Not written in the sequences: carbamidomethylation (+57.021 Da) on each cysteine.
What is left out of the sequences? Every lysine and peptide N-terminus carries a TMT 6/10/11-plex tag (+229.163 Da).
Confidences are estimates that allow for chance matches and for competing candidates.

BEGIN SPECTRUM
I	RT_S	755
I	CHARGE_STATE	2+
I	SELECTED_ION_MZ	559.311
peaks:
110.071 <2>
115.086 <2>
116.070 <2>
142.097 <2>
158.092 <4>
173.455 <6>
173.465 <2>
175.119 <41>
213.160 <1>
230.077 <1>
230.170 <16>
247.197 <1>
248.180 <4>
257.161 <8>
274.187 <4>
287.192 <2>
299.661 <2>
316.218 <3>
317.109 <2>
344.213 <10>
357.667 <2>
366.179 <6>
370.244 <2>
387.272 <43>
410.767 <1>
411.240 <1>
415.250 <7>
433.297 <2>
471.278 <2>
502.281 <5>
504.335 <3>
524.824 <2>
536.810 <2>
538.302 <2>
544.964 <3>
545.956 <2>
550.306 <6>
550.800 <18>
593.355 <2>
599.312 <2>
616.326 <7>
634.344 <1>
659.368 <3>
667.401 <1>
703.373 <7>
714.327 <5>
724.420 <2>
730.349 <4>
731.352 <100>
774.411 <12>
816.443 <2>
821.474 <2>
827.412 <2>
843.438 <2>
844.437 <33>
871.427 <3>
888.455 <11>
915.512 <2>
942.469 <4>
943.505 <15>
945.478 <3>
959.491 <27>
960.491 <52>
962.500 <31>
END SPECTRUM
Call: NASNDIVR [confident, 99%]
Molecular formula: C43[13C]4H81N14[15N]O16
Theoretical neutral mass: 1116.6090 Da
Matched intensity: 64%
Cleavages seen: 7 of 7
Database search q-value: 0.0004
Protein match: 26S proteasome non-ATPase regulatory subunit 1 (PSMD1, Q99460)
Position in protein: 467-474
Organism: Homo sapiens
Neutral mass: 1116.607 Da
Ions assigned:
731.352	b_5+
387.272	y_3+
175.119	y_1+
844.437	b_6+
550.800	parent-NH3++
230.170	whole tag
943.505	b_7+
774.411	y_7+
344.213	b_1+
257.161	y_2-NH3+
415.250	b_2+
703.373	y_6+
616.326	b_4+
550.306	parent-H2O++
502.281	b_3+
714.327	b_5-NH3+
274.187	y_2+
158.092	y_1-NH3+
316.218	a_1+
915.512	a_7+
816.443	a_6+
599.312	y_5-NH3+
370.244	y_3-NH3+
317.109	int SND
827.412	b_6-NH3+
213.160	int IV
230.077	int ND

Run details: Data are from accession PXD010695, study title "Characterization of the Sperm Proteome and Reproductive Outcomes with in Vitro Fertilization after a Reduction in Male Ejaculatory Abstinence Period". This sample is of Homo sapiens origin. Sample details: material: sperm from semen; clinical group: normal. Enzyme used for proteolysis: trypsin. Fragmentation was carried out by HCD, with Orbitrap Fusion as the instrument.